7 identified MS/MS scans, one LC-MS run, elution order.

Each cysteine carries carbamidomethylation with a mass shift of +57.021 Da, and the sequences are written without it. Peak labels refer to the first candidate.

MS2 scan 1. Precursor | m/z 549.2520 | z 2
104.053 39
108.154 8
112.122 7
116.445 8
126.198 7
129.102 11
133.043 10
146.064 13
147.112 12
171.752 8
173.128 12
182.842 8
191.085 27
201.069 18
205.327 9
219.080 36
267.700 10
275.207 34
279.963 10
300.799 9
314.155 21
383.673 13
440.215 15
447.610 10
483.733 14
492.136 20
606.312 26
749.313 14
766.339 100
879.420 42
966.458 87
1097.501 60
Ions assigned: 147.11: y1 +K, 275.21: y2 +K, 606.31: y5 +SED, 766.34: y6 +C, 383.67: y6^2, 879.42: y7 +I, 440.22: y7^2, 966.46: y8 +S, 483.73: y8^2, 219.08: b2 +MS, 129.10: y1-18, 749.31: y6-17, 201.07: b2-18, 314.16: b3-18, 191.09: a2, 1097.50: p, 492.14: internal CSED, 104.05: immonium M, 133.04: immonium C(cam)
Proposed sequence: MSICSEDKK (99%)
Share of listed intensity explained: 83%

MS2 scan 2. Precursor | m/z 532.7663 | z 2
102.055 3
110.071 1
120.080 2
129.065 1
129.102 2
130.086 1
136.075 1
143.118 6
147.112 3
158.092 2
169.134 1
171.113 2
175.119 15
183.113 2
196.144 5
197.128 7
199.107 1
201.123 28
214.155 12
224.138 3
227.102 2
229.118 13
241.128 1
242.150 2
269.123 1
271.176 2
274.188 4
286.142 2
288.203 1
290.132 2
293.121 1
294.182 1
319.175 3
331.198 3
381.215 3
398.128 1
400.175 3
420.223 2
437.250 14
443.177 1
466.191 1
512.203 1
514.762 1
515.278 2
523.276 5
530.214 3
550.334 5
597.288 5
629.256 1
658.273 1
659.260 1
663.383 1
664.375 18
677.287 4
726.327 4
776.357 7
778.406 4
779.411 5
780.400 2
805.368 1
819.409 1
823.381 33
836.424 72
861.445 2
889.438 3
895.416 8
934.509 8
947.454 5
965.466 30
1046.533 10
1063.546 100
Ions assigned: 147.11: y1 +K, 294.18: y2 +F, 381.22: y3 +S, 597.29: y5 +SE, 726.33: y6 +E, 823.38: y7 +P, 242.15: b2 +QL, 129.10: y1-18, 130.09: y1-17, 805.37: y7-18, 224.14: b2-18, 214.16: a2, 102.06: immonium E, 120.08: immonium F
Proposed sequence: QLPESESFK (90%)
Share of listed intensity explained: 15%

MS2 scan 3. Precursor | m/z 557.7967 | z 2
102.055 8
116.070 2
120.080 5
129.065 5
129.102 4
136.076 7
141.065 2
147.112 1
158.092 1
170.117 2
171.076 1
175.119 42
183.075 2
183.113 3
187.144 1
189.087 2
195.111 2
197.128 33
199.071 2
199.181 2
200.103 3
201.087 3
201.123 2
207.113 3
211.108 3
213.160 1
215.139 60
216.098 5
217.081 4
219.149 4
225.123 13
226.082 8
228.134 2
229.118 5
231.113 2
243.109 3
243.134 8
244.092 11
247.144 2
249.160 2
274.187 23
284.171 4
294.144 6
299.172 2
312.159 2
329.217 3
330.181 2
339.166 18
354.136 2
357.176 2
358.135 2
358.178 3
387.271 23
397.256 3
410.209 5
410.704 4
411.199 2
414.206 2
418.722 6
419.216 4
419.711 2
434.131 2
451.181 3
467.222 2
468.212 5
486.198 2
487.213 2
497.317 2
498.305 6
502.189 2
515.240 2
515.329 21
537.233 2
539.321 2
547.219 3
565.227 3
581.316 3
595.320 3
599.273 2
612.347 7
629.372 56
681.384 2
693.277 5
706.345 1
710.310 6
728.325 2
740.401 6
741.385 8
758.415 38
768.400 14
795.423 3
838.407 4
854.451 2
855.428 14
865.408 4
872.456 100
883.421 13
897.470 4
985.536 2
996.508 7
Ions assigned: 175.12: y1 +R, 274.19: y2 +V, 387.27: y3 +L, 515.33: y4 +Q, 629.37: y5 +N, 758.42: y6 +E, 872.46: y7 +N, 985.54: y8 +L, 243.13: b2 +EL, 357.18: b3 +N, 728.33: b6 +ENQ, 158.09: y1-17, 497.32: y4-18, 498.31: y4-17, 612.35: y5-17, 740.40: y6-18, 741.39: y6-17, 854.45: y7-18, 855.43: y7-17, 225.12: b2-18, 339.17: b3-18, 468.21: b4-18, 710.31: b6-18, 102.06: a1, 215.14: a2, 213.16: internal LV, 216.10: internal NE-28, 226.08: internal NE-18, 228.13: internal LN, 243.11: internal NQ, 244.09: internal NE, 358.14: internal NEN
Proposed sequence: ELNENQLVR (99%)
Share of listed intensity explained: 67%

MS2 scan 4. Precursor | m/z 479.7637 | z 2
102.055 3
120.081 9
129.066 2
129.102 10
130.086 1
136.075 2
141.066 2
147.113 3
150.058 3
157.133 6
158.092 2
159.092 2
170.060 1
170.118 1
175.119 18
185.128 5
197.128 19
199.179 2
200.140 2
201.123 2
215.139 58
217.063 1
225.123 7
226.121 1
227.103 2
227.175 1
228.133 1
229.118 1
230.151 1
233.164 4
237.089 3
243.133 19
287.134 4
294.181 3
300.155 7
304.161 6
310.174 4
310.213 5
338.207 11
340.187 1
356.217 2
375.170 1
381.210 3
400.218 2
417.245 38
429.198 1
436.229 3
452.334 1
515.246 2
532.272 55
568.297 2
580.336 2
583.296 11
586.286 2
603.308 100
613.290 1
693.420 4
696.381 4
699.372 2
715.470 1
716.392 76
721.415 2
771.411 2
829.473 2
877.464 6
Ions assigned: 175.12: y1 +R, 304.16: y2 +E, 417.25: y3 +L, 532.27: y4 +D, 603.31: y5 +A, 716.39: y6 +L, 829.47: y7 +L, 243.13: b2 +EL, 356.22: b3 +L, 158.09: y1-17, 287.13: y2-17, 400.22: y3-17, 515.25: y4-17, 586.29: y5-17, 699.37: y6-17, 225.12: b2-18, 338.21: b3-18, 102.06: a1, 215.14: a2, 157.13: internal LA-28, 185.13: internal LA, 199.18: internal LL-28, 201.12: internal DL-28, 227.18: internal LL, 229.12: internal DL, 300.16: internal LAD, 429.20: internal ADLE
Proposed sequence: ELLADLER (99%)
Share of listed intensity explained: 77%

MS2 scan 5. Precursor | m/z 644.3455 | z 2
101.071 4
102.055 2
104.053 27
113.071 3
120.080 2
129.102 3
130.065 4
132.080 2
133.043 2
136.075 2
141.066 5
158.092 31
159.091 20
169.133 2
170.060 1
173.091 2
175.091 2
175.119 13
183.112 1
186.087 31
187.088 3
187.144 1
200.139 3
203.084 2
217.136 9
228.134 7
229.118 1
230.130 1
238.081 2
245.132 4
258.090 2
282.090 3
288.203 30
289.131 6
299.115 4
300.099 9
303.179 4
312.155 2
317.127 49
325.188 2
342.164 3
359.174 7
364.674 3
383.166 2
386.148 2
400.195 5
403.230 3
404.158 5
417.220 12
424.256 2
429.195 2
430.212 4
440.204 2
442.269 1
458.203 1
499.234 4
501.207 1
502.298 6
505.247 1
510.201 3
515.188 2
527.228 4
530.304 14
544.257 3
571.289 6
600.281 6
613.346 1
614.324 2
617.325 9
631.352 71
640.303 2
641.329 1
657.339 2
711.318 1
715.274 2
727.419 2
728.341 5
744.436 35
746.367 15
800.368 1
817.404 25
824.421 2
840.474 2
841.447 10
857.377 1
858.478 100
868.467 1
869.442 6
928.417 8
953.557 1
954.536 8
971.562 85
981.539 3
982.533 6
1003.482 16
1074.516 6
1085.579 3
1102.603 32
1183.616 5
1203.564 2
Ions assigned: 175.12: y1 +R, 303.18: y2 +Q, 417.22: y3 +N, 530.30: y4 +L, 631.35: y5 +T, 744.44: y6 +I, 858.48: y7 +N, 971.56: y8 +L, 1102.60: y9 +M, 186.09: b2 +NA, 317.13: b3 +M, 430.21: b4 +L, 544.26: b5 +N, 657.34: b6 +I, 400.20: y3-17, 613.35: y5-18, 614.32: y5-17, 840.47: y7-18, 841.45: y7-17, 953.56: y8-18, 954.54: y8-17, 1085.58: y9-17, 299.12: b3-18, 300.10: b3-17, 527.23: b5-17, 158.09: a2, 289.13: a3, 175.09: internal AM-28, 200.14: internal LN-28, 203.08: internal AM, 217.14: internal ML-28, 228.13: internal LN, 245.13: internal ML, 359.17: internal MLN, 442.27: internal LNIT, 101.07: immonium Q, 104.05: immonium M
Proposed sequence: NAMLNITLNQR (99%)
Share of listed intensity explained: 69%

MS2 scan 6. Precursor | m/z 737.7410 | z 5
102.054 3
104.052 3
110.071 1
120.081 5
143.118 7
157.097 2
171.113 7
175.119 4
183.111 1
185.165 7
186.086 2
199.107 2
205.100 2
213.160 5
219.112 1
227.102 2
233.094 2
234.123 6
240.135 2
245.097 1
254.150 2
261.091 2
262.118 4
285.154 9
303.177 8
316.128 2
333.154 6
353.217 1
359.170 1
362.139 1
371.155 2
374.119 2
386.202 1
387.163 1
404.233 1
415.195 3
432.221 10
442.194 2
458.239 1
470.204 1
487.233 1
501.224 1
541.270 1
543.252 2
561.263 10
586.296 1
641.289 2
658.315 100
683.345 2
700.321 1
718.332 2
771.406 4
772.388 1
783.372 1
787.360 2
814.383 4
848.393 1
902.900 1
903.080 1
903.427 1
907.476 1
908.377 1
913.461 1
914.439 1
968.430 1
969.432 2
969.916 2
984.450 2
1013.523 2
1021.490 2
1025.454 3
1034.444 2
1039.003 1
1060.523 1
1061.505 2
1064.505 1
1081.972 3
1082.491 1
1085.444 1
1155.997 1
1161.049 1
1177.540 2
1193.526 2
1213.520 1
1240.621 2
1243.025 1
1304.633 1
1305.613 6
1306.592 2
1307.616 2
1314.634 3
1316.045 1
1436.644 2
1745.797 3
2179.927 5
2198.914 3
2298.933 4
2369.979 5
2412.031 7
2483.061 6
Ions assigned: 175.12: y1 +R, 303.18: y2 +Q, 561.26: y4 +EE, 658.32: y5 +P, 771.41: y6 +I, 386.20: y6^2, 1013.52: y8 +EI, 1314.63: y10 +WD, 1039.00: y16^2, 171.11: b2 +VA, 285.15: b3 +N, 432.22: b4 +F, 543.25: y4-18, 641.29: y5-17, 415.20: b4-17, 586.30: b6-18, 718.33: b7-17, 143.12: a2, 186.09: internal AN, 199.11: internal PE-28, 205.10: internal TM-28, 219.11: internal FA, 227.10: internal PE, 233.09: internal TM, 234.12: internal NF-28, 261.09: internal ME, 262.12: internal NF, 333.15: internal ANF, 362.14: internal TME, 374.12: internal EDE, 102.05: immonium E, 104.05: immonium M, 110.07: immonium H, 120.08: immonium F
Proposed sequence: VANFATMEDEEELEERPHKDWDEIIPEEQR (90%)
Share of listed intensity explained: 61%

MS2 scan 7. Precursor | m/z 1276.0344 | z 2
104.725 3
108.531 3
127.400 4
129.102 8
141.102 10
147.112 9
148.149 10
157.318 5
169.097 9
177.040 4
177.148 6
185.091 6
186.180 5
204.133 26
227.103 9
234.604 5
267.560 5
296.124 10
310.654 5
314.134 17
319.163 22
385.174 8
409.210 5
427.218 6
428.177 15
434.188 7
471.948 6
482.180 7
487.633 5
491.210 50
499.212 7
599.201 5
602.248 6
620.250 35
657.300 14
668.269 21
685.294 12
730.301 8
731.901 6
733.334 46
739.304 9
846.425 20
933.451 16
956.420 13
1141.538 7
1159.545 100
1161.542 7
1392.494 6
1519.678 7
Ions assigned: 147.11: y1 +K, 204.13: y2 +G, 319.16: y3 +D, 434.19: y4 +D, 491.21: y5 +G, 620.25: y6 +E, 733.33: y7 +L, 846.43: y8 +L, 933.45: y9 +S, 1159.55: y11 +PE, 1519.68: y15, 169.10: b2 +AP, 385.17: b4 +SE, 499.21: b5 +N, 685.29: b6 +W, 1392.49: b13, 129.10: y1-18, 602.25: y6-18, 1141.54: y11-18, 482.18: b5-17, 668.27: b6-17, 739.30: b7-17, 141.10: a2, 657.30: a6, 185.09: internal PS, 227.10: internal PE, 296.12: internal PSE-18, 314.13: internal PSE, 427.22: internal PESL, 428.18: internal PSEN
Proposed sequence: APSENWAM[Oxidation]EGGMDPESLLEGDDGK (90%) or APSENWAMEGGM[Oxidation]DPESLLEGDDGK (10%)
The peaks do not settle the modification site.
Share of listed intensity explained: 82%

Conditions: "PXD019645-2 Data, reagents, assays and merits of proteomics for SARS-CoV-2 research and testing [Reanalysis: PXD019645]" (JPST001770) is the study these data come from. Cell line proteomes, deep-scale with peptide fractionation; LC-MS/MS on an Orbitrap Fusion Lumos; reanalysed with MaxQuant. The sample was digested using trypsin. The measurements were made on Orbitrap Fusion Lumos.